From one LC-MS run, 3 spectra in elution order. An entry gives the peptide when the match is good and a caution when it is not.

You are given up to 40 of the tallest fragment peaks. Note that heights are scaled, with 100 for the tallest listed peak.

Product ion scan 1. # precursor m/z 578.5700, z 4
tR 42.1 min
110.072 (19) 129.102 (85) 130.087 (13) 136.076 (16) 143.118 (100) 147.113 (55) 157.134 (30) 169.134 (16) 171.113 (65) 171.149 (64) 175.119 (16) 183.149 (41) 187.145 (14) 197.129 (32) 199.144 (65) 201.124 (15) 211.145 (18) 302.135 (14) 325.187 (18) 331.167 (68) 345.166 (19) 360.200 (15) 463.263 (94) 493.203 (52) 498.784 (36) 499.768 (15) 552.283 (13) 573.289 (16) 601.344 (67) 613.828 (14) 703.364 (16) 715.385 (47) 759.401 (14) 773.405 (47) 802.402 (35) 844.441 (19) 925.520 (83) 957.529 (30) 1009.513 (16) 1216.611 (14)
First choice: VAPEEHPVLLTEAPLNP[+15.9949]KANR
How sure: weak, 40%
Fragment assignments:
175.119 y1
360.200 y3
601.344 y5
715.385 y6
925.520 y8
463.263 y8²⁺
498.784 y9²⁺
613.828 y11²⁺
171.113 b2
143.118 a2
302.135 internal-TEA
325.187 internal-PLN
493.203 internal-PEEH
110.072 immonium H

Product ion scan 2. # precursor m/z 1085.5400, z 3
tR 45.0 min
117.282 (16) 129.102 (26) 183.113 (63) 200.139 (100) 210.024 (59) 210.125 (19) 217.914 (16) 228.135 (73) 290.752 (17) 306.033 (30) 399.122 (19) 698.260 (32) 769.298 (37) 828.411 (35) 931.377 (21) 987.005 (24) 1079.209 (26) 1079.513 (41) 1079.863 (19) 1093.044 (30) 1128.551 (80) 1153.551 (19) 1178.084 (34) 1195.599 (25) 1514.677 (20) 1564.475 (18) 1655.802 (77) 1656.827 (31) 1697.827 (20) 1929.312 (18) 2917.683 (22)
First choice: QVADEGDALVAGGVSQTPSYLSC[+57.0215]KSETEVKK with an M+1 precursor
How sure: weak, 60%
Fragment assignments:
1195.599 y10
1655.802 y14
828.411 y14²⁺
1093.044 y20²⁺
1128.551 y21²⁺
1178.084 y22²⁺
228.135 b2
129.102 y1-H2O
210.125 b2-H2O
698.260 b7-NH3
769.298 b8-NH3
200.139 a2
1079.209 prec-H2O³⁺
1079.513 prec-NH3³⁺

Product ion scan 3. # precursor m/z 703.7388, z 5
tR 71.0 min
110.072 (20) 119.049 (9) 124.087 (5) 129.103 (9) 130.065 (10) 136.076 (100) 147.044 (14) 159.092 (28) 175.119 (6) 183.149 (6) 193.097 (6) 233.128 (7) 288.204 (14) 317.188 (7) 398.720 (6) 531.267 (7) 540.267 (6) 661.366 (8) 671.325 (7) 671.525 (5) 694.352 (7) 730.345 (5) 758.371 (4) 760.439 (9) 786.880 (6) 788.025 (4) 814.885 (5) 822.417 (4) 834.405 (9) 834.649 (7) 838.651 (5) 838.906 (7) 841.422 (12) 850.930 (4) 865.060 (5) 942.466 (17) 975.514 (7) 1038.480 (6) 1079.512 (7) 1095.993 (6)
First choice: YPIEHGIITNWDDMEKIWH[+57.0215]HTFYNELR
How sure: very weak, 35%
Fragment assignments:
175.119 y1
288.204 y2
694.352 y5
841.422 y6
942.466 y7
1079.512 y8
540.267 y8²⁺
730.345 y10²⁺
786.880 y11²⁺
850.930 y12²⁺
1038.480 y15²⁺
1095.993 y16²⁺
531.267 y8-H2O²⁺
233.128 a2
110.072 immonium H
136.076 immonium Y
159.092 immonium W

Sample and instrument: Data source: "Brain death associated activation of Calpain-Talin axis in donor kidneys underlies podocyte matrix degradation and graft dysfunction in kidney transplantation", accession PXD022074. Organism: Homo sapiens. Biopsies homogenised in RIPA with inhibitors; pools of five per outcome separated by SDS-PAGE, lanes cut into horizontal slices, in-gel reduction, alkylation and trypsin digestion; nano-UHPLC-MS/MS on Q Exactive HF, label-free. Recorded for this sample: run type: fraction series; material: kidney cortex biopsy, pooled; fraction: gel slice 15. Cleavage enzyme: trypsin. Measured on Q Exactive HF.